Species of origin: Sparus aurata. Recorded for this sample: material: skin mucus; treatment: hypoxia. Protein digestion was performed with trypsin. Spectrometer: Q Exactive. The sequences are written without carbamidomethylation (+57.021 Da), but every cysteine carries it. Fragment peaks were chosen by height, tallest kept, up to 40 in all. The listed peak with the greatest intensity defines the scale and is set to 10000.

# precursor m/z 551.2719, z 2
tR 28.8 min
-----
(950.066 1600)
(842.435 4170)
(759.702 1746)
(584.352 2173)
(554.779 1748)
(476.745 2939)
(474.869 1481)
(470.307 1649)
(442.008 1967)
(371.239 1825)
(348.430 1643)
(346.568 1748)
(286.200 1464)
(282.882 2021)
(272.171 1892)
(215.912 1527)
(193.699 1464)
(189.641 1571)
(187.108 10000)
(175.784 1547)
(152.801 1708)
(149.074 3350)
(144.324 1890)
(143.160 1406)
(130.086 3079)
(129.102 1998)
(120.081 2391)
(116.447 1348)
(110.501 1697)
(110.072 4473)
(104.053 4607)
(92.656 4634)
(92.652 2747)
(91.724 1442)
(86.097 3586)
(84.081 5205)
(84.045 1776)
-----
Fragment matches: 104.053 (imm M), 842.435 (y7+), 476.745 (y8-H2O++), 584.352 (y5+), 272.171 (y2+), 371.239 (y3+), 84.045 (imm E-H2O), 470.307 (y4+)
Rank 1: MQEENVVPR
How sure: very strong, 99%
Modified residues: none
Elemental formula: C45H76N14O16S
Calculated mass: 1100.5284 Da
Backbone bonds with an ion: 5 of 8
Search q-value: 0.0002
Source protein: Leucine rich pentatricopeptide repeat containing (LRPPRC, A0A671YBL8)
Residues: 1015-1023
Species: Sparus aurata